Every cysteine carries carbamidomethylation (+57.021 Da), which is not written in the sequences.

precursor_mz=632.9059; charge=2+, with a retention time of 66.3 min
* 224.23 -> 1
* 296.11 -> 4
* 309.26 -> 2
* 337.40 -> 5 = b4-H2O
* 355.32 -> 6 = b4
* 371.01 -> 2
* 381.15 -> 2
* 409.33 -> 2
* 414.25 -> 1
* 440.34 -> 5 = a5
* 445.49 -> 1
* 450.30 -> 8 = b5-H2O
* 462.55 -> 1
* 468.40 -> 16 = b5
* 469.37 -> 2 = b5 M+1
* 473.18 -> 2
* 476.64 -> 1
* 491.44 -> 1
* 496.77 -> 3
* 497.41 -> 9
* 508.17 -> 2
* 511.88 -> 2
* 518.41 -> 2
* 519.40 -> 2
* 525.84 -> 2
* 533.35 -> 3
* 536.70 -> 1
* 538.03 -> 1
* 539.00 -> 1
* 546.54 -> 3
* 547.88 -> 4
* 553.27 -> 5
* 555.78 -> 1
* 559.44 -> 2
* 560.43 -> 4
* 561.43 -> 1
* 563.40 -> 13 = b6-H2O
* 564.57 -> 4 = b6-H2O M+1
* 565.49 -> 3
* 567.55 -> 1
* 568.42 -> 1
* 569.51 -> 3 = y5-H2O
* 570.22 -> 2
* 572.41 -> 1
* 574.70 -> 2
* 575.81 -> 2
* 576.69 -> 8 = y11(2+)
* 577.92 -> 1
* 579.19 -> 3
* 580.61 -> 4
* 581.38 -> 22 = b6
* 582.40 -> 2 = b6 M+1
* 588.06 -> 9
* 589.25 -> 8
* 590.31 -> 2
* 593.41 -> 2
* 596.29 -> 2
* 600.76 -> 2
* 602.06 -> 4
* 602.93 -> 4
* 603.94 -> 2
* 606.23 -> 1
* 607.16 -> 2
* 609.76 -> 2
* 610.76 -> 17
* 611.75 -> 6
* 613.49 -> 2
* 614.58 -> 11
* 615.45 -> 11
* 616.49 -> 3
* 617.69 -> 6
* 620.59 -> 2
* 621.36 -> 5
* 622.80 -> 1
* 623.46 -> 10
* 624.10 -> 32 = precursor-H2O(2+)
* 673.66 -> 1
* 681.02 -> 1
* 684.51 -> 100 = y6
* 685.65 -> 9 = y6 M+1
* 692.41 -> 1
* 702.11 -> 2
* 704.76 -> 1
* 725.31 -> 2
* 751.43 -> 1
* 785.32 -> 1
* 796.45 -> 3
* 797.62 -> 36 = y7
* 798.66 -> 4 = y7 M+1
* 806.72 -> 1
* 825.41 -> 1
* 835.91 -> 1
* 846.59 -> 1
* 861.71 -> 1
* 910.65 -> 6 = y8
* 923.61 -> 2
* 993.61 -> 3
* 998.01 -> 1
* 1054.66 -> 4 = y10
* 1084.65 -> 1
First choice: IPGSIIPPPLVR(+6.02)
How sure: near certain, 99%
Molecular formula: C54[13C]6H103N15O14
Calculated monoisotopic mass: 1263.8010 Da
Explained intensity: 55%
Residues whose order the peaks leave open: G3-S4, P7-R12

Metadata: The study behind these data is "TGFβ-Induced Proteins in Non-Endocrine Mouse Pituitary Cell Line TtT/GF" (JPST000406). Sample source (organism): Mus musculus. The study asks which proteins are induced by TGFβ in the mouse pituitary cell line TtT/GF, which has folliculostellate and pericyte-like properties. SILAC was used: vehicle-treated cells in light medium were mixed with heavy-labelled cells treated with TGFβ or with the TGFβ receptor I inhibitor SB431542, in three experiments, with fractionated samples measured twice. Recorded for this sample: strain: TtT/GF; material: cultured cells; silac mix: vehicle (light) and TGFβ (heavy); fraction: fraction 24. The proteins underwent trypsin digestion. The mass spectrometer was LTQ Orbitrap. Fragments were measured at unit resolution, so match them within 0.5 m/z.